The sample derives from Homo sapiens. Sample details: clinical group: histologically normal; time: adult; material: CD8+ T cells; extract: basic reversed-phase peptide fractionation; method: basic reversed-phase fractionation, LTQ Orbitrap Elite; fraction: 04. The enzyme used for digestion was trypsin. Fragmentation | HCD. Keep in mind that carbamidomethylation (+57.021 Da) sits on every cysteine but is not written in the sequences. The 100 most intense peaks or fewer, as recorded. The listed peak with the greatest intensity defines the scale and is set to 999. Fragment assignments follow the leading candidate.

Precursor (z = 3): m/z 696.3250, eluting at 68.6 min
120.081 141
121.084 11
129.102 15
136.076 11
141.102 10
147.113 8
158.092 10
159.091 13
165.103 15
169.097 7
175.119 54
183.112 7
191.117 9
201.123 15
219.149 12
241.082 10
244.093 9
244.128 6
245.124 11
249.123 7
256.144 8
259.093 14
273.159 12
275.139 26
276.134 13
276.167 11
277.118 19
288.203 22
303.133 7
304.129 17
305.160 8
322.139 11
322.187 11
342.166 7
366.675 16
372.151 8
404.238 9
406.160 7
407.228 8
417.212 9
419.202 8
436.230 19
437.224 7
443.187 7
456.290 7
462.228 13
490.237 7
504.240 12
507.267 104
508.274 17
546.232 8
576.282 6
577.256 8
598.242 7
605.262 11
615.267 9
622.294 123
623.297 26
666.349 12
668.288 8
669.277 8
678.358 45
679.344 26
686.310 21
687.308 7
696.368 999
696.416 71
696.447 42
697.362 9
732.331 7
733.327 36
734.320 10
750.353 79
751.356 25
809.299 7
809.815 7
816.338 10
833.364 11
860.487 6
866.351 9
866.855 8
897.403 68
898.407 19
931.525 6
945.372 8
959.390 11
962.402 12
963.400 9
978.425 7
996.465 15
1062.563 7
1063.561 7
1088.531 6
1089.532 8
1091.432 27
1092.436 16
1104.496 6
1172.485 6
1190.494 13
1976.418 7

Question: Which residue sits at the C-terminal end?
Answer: That is arginine (R).

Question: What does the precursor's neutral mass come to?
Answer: First m/z − 1.00728, then × 3: 2085.953 Da.

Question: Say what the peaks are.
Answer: 175.119 is y1; 322.187 is y2; 436.230 is y3; 507.267 is y4; 622.294 is y5; 750.353 is y6; 897.403 is y7; 244.128 is b2; 615.267 is b5; 686.310 is b6; 833.364 is b7; 962.402 is b8; 546.232 is b9^2; 733.327 is b12^2; 158.092 is y1-17; 305.160 is y2-17; 419.202 is y3-17; 490.237 is y4-17; 605.262 is y5-17; 303.133 is y5-17^2; 598.242 is b5-17; 668.288 is b6-18; 669.277 is b6-17; 816.338 is b7-17; 241.082 is int EE-18; 244.093 is int NE; 249.123 is int FE-28; 259.093 is int EE; 276.134 is int FQ; 277.118 is int FE; 372.151 is int NEQ; 406.160 is int FEE; 443.187 is int NEQA; 504.240 is int EVFQ; 120.081 is Imm-F; 121.084 is Imm-F 13C; 508.274 is y4 13C; 623.297 is y5 13C; 687.308 is b6 13C; 751.356 is y6 13C; 898.407 is y7 13C; 963.400 is b8 13C

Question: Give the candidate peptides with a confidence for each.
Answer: DKNEQAFEEVFQN(+0.98)ANFR
Conf.: 98%

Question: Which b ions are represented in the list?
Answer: b2, b5, b6, b7, b8, b9 and b12.

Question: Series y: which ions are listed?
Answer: y1, y2, y3, y4, y5, y6 and y7.

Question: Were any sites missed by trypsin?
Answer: The number of missed sites is 1: after K2.

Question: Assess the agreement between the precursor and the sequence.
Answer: +6.7 ppm, based on a calculated m/z of 696.3203.